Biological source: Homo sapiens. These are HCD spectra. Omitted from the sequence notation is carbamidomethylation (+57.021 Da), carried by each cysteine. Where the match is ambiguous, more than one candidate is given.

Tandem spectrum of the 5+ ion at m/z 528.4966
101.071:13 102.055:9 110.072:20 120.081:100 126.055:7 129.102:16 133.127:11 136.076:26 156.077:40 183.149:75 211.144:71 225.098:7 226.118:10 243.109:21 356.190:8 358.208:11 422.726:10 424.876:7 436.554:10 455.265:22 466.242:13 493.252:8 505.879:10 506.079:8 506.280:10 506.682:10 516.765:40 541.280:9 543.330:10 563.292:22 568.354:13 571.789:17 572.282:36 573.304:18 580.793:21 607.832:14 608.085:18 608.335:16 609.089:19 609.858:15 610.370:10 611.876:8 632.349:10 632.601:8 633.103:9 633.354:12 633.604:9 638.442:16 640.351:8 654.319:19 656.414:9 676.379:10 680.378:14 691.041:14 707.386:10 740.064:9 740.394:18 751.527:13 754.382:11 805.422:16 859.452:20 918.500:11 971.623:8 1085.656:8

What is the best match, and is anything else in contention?
#1 IPPLFPQKPLSLFQTSHTLHLSH: 0.99

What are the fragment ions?
Imm-F 120.081 | a2 183.149 | b2 211.144 | y1 156.077 | y9(2+) 516.765 | y10-NH3(2+) 572.282 | int PPLF 455.265 | y10(2+) 580.793 | y2 243.109 | y15(2+) 859.452 | Imm-H 110.072 | y11(2+) 654.319 | y19(3+) 13C 740.394 | y15(3+) 573.304 | y10-H2O(2+) 571.789 | b11(2+) 609.858 | y18(3+) 691.041 | int PPLFPQ 680.378 | Imm-Q 101.071 | b5 568.354 | y8(2+) 466.242 | y13(2+) 754.382 | y11(3+) 436.554 | y7(2+) 422.726 | int PQ 226.118 | y22(5+) 505.879 | y6 707.386 | y22(5+) 13C2 506.280 | y19(3+) 740.064 | y22(5+) 13C 506.079 | y4 493.252 | y3 356.190 | y2-H2O 225.098